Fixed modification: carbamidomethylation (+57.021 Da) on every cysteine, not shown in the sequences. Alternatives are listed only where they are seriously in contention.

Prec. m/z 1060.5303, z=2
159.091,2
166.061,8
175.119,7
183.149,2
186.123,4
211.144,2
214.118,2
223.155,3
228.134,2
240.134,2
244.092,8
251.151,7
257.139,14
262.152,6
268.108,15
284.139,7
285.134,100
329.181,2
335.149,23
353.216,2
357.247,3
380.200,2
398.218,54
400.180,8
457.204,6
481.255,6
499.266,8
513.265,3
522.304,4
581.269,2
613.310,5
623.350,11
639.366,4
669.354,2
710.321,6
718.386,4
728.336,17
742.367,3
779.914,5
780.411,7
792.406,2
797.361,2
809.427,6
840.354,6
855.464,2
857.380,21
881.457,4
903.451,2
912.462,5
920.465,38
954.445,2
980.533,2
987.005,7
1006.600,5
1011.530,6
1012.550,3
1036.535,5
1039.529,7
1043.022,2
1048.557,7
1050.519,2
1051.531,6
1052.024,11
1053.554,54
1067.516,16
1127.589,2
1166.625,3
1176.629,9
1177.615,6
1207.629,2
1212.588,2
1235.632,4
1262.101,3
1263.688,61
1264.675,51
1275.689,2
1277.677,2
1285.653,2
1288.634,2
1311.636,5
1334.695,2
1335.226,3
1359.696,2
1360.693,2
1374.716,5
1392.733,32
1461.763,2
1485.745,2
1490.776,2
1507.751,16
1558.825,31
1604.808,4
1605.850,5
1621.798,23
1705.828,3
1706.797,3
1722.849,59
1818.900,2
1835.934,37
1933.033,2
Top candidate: FHITNDEPIPFWTFLSR (confident)
Mods: none | Calculated monoisotopic mass: 2119.0527 Da | Error: -3.1 ppm | Explained intensity: 64% | Cleavages seen: 14 of 16 | Source protein: Sterol-4-alpha-carboxylate 3-dehydrogenase, decarboxylating (NSDHL, Q15738) | Protein positions: 265-281 | Measured neutral mass: 2119.046 Da | Stretches of unproven order: P10-F11, F14-L15
Interpreted peaks: y(1) (175.119); y(2) (262.152); y(4) (522.304); y(5) (623.350); y(6) (809.427); y(8) (1053.554); y(9) (1166.625); y(10) (1263.688); y(11) (1392.733); y(12) (1507.751); y(13) (1621.798); y(14) (1722.849); y(15) (1835.934); y(16)²⁺ (987.005); b(2) (285.134); b(3) (398.218); b(4) (499.266); b(5) (613.310); b(6) (728.336); b(7) (857.380); b(9) (1067.516); b(11) (1311.636); y(6)-NH3 (792.406); y(8)-NH3 (1036.535); y(11)-H2O (1374.716); y(14)-NH3 (1705.828); y(15)-NH3 (1818.900); b(4)-H2O (481.255); b(6)-H2O (710.321); b(7)-NH3 (840.354); a(2) (257.139); prec-H2O²⁺ (1051.531); prec-NH3²⁺ (1052.024); internal-PI-CO (183.149); internal-PI (211.144); internal-HI-CO (223.155); internal-HI (251.151); internal-ITN (329.181); imm. W (159.091)

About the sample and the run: The origin of the sample is Homo sapiens. Sample conditions: run type: fraction series; strain: Hep3B; material: cells; health: hepatocellular carcinoma; method: Q Exactive, data-dependent LC-MS/MS; fraction: fraction 19. The fragmentation method was HCD.